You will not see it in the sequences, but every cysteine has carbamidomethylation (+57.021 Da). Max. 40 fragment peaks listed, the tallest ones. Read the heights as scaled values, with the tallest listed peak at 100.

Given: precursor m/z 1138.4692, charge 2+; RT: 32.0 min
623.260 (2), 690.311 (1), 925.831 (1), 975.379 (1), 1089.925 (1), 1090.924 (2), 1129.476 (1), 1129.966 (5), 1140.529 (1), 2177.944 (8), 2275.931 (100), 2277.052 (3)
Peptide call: ERRT[Phospho]PS[Phospho]DDEEDNLFAPPK
ID confidence: 0.60
Lower-ranked matches: something unlisted, 0.40
Peak assignments:
2275.931,p
1129.966,p-NH3++
623.260,b4
1129.476,p-H2O++

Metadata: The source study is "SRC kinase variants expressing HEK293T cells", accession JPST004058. The sample was sourced from Homo sapiens. The sample: strain: HEK293T; material: cell lysate; extract: TiO2 phosphopeptide enrichment; genotype: GFP only (control). Proteolysis: trypsin.